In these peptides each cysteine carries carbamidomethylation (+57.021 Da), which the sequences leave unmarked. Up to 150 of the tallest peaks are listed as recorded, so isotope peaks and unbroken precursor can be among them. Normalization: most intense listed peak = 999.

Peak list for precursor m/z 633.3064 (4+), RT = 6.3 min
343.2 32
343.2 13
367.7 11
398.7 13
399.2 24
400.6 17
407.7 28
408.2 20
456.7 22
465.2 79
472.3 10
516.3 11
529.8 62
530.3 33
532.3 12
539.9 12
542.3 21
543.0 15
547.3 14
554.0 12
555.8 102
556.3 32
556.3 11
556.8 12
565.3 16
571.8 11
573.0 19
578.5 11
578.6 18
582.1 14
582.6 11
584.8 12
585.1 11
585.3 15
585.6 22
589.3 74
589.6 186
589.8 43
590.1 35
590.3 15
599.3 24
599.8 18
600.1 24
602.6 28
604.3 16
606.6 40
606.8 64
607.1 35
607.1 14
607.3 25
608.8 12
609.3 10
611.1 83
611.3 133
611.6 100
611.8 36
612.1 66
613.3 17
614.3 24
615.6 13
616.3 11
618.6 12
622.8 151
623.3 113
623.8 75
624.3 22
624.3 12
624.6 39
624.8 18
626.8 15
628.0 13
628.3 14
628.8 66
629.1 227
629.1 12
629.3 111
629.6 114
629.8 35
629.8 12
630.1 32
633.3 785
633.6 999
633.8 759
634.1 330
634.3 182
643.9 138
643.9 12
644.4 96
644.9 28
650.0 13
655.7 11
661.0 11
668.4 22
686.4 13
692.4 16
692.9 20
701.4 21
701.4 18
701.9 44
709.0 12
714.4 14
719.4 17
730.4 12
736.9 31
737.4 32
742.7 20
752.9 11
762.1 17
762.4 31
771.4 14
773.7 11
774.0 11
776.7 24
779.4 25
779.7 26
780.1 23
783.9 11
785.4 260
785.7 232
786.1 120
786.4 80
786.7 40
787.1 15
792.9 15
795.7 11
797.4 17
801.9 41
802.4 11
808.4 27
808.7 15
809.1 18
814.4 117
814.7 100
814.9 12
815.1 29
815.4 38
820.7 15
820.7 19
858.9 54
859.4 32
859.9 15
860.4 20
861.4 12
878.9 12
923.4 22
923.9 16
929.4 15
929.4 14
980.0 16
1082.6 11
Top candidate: KRAAEEEDEADPKRQKTENGASA
Reliability: firm, 99%
Runners-up: none
Mods: none; Calculated monoisotopic mass: 2529.2055 Da; Error: -3.6 ppm; Backbone bonds with an ion: 8 of 22; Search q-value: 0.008; Protein: Parathymosin (PTMS, P20962); Location: 80-102; Measured neutral mass: 2529.196 Da
Identified fragments: b6++ at 343.2, b7++ at 407.7, b8++ at 465.2, b9++ at 529.8, b5 at 556.3, b11++ at 622.8, prec-H2O++++ at 629.1, y12++ at 643.9, b6-NH3 at 668.4, y13++ at 701.4, y14++ at 736.9, b21+++ at 785.7, b7 at 814.4, y16++ at 858.9, y17++ at 923.4, b8 at 929.4

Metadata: The sample originates from Homo sapiens. Proteogenomic atlas of the healthy human neural retina, combining long-read RNA sequencing, whole-genome sequencing and shotgun proteomics to find novel transcript and protein isoforms. Neural retina from three donors without visual impairment was digested with several proteases to maximise coverage and searched against a custom database of predicted novel open reading frames. Retina homogenised, reduced/alkylated, in-solution digestion with trypsin, chymotrypsin or LysC+AspN; Evosep One C18 (30 samples/day), timsTOF Pro 2, positive mode dda-PASEF. Sample details: material: neural retina; clinical group: healthy (no visual impairment). Enzyme: chymotrypsin. Acquisition was done on timsTOF Pro 2. Fragment m/z values are accurate only to about 0.5.